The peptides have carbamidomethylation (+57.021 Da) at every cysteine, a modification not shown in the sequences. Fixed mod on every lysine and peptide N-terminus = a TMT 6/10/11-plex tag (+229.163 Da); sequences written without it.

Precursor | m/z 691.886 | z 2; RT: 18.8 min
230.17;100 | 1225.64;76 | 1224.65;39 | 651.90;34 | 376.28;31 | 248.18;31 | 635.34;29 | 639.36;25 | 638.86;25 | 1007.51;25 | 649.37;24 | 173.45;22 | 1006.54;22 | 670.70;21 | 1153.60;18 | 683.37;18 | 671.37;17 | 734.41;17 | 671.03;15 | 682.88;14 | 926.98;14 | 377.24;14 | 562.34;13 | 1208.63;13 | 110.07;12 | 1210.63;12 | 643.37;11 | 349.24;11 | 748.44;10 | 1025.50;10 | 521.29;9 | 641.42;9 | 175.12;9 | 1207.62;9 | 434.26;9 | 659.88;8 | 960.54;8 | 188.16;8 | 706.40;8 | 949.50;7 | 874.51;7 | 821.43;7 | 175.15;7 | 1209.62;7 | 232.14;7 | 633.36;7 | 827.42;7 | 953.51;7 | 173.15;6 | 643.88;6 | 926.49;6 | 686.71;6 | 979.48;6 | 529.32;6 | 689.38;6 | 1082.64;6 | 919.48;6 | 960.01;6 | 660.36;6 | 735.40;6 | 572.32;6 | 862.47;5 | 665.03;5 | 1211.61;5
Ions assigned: 230.17 whole tag | 349.24 a1 | 376.28 y1 | 377.24 b1 | 434.26 b2 | 521.29 b3 | 562.34 y3 | 635.34 b4 | 649.37 y4 | 682.88 prec-H2O^2 | 683.37 prec-NH3^2 | 734.41 b5 | 748.44 y5 | 821.43 b6 | 862.47 y6 | 949.50 y7 | 1006.54 y8 | 1007.51 b8
Best hit: FGSNVSGEK
Confidence in the match: confident, 99%
PTMs: only the fixed ones
Molecular formula: C55[13C]8H101N13[15N]2O19
Intensity explained: 38%
Bond coverage: 7 of 8
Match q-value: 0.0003
Neutral mass: 1381.757 Da
Residues whose order the peaks leave open: G7-E8

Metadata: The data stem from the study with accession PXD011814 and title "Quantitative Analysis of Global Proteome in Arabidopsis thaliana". Organism of origin: Arabidopsis thaliana. Experimental condition: material: seedling. Digested with trypsin. Precursors were fragmented using HCD; instrument: Q Exactive.